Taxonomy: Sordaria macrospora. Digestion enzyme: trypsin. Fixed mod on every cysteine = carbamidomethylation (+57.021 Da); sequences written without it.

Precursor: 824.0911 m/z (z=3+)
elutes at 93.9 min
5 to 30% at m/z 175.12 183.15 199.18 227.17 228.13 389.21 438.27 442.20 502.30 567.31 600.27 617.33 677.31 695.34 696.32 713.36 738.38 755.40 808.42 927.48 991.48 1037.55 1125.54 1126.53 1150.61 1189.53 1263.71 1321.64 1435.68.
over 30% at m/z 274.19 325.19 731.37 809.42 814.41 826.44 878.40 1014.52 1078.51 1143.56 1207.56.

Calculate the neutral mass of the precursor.
Evaluating 3 × (m/z − 1.00728) gives 2469.251 Da.

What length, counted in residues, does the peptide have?
Residue count: 22.

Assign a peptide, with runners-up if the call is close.
1. ILSANQQAPLNIESLM[+15.9949]NDIDVR: very high

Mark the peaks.
175.12 (y1), 274.19 (y2), 389.21 (y3), 502.30 (y4), 617.33 (y5), 731.37 (y6), 878.40 (y7), 991.48 (y8), 1078.51 (y9), 1207.56 (y10), 227.17 (b2), 755.40 (b7), 826.44 (b8), 1150.61 (b11), 1263.71 (b12), 713.36 (y6-H2O), 1014.52 (y9-CH4SO), 1143.56 (y10-CH4SO), 814.41 (y14-NH3 2+), 738.38 (b7-NH3), 809.42 (b8-NH3), 199.18 (a2), 228.13 (internal LN), 325.19 (internal PLN), 438.27 (internal PLNI), 442.20 (internal ANQQ), 567.31 (internal PLNIE)

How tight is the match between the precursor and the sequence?
The m/z calculates to 824.0917, so the error is -0.8 ppm.

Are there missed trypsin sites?
Zero missed sites.

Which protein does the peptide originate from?
Heat shock protein Hsp88 (SMACR_01721, A0A8S8ZYJ1), residues 275 to 296.

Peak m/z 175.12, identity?
The ion y1 gives the peak at m/z 175.12; it corresponds to the last residue (R), charge 1+.